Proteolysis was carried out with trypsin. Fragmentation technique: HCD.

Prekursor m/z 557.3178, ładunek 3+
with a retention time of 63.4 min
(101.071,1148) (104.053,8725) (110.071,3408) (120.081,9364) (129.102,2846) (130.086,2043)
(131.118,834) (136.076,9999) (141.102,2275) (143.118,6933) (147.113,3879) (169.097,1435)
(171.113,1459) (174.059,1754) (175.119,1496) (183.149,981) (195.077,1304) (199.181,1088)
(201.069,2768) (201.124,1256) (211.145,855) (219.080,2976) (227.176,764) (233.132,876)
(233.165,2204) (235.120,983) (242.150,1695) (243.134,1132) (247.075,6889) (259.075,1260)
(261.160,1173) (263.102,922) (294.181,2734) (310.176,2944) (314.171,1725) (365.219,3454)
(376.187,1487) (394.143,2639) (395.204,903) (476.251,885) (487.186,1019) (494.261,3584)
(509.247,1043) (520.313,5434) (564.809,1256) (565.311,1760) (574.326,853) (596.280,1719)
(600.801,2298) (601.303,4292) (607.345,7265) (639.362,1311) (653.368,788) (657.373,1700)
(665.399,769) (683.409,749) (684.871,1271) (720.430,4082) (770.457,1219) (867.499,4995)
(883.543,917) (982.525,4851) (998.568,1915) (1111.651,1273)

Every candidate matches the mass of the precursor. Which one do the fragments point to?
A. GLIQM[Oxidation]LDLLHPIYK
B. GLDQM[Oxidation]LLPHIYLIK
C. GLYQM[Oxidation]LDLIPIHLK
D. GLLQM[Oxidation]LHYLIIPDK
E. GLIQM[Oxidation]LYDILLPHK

Option A, GLIQM[Oxidation]LDLLHPIYK. Matched b and y ion counts: 9 for A, 3 for B, 2 for C, 4 for D and 4 for E.

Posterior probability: 99%
Annotation: [(147.11, "y1"), (310.18, "y2"), (520.31, "y4"), (657.37, "y5"), (770.46, "y6"), (883.54, "y7"), (998.57, "y8"), (1111.65, "y9"), (171.11, "b2"), (129.10, "y1-H2O"), (130.09, "y1-NH3"), (684.87, "y11-H2O^2"), (143.12, "a2"), (101.07, "Q immonium"), (104.05, "M immonium"), (110.07, "H immonium"), (136.08, "Y immonium")]